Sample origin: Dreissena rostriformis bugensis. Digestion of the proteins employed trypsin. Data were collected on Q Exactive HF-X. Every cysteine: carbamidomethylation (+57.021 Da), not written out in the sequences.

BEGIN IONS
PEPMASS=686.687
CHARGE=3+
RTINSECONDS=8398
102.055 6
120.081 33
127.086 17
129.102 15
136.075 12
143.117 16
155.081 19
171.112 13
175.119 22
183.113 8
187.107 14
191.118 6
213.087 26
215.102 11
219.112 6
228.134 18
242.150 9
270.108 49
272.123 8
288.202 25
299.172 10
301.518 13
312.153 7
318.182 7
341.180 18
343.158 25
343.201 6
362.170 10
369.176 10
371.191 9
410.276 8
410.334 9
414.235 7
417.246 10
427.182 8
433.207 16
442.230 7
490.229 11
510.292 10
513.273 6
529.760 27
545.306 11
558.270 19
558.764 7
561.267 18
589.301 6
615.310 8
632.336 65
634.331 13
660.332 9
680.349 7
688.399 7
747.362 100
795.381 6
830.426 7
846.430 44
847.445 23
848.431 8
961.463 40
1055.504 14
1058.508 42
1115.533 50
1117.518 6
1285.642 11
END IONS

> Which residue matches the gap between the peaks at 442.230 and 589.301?
The peaks are 147.071 apart, matching phenylalanine (F) with residue mass 147.068.

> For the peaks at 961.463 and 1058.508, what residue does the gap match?
The spacing comes out at 97.045. That corresponds to proline (P), residue mass 97.053.

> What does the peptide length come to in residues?
It contains 20 residues.

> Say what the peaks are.
y_1 +R at 175.12; y_2 +L at 288.20; y_3 +E at 417.25; y_4 +Q at 545.31; y_5 +S at 632.34; y_6 +D at 747.36; y_7 +V at 846.43; y_8 +N(deam) at 961.46; y_9 +P at 1058.51; y_9++ at 529.76; y_10 +G at 1115.53; y_10++ at 558.27; y_12 +GI at 1285.64; b_3 +AGV at 228.13; b_4 +D at 343.16; b_5 +V at 442.23; b_6 +F at 589.30; b_7 +A at 660.33; y_5-NH3 at 615.31; a_5 at 414.24; int. GP-CO at 127.09; int. IG-CO at 143.12; int. GP at 155.08; int. IG at 171.11; int. VD-CO at 187.11; int. FA-CO at 191.12; int. PN(deam) at 213.09; int. VD at 215.10; int. FA at 219.11; int. AIG at 242.15; int. GPN(deam) at 270.11; int. GVD at 272.12; int. PN(deam)V at 312.15; int. VFA at 318.18; int. DVF at 362.17; int. GPN(deam)V at 369.18; int. QEL at 371.19; int. PN(deam)VD at 427.18; int. DVFA at 433.21; E immonium at 102.06; F immonium at 120.08

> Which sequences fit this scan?
AGVDVFAIGIGPN(deam)VDSQELR, 0.99

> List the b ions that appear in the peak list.
b3, b4, b5, b6 and b7.

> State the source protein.
VWFA domain-containing protein (DPMN_108701, A0A9D4QMB7, Dreissena polymorpha), residues 341 to 360.

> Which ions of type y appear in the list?
y1, y2, y3, y4, y5, y6, y7, y8, y9, y10 and y12.

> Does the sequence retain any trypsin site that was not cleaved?
No.